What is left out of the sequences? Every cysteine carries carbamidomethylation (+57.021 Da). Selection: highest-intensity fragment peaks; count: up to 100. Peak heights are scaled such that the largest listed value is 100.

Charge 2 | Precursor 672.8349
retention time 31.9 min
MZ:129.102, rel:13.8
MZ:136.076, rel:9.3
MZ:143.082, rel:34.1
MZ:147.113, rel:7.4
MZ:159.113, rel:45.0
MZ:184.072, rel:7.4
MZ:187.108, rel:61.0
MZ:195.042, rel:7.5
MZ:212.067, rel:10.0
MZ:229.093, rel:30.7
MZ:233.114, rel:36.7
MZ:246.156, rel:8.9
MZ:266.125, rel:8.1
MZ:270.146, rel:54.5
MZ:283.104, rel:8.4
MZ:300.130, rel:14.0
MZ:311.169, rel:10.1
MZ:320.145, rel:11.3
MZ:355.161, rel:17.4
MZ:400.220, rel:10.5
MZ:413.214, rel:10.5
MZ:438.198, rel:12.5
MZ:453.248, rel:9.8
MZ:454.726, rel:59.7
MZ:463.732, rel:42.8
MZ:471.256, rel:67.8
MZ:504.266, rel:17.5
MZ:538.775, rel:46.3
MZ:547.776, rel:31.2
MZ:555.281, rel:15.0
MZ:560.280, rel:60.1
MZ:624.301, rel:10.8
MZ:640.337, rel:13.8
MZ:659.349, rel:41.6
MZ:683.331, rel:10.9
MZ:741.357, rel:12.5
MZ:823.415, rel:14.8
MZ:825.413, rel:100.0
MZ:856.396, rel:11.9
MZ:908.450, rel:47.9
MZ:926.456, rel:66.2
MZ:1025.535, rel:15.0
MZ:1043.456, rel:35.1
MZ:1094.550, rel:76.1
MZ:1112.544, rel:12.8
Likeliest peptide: AAEKAPGAETVSVD, 0.99
PTMs: none; Theoretical neutral mass: 1343.6569 Da; Share of listed intensity explained: 64%; Bonds covered: 7 of 13; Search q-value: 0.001; Precursor neutral mass: 1343.655 Da
Annotated peaks:
233.114: y2 +VD
320.145: y3 +S
143.082: b2 +AA
400.220: b4 +EK
471.256: b5 +A
825.413: b9
413.214: b9^2
926.456: b10 +T
463.732: b10^2
1025.535: b11 +V
1112.544: b12 +S
856.396: y9-18
453.248: b5-18
908.450: b10-18
454.726: b10-18^2
504.266: b11-18^2
1094.550: b12-18
547.776: b12-18^2
159.113: VS-28 internal
187.108: VS internal
355.161: PGAE internal
555.281: PGAETV internal

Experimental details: Protease used: trypsin. The instrument was Q Exactive, and the fragmentation method was HCD.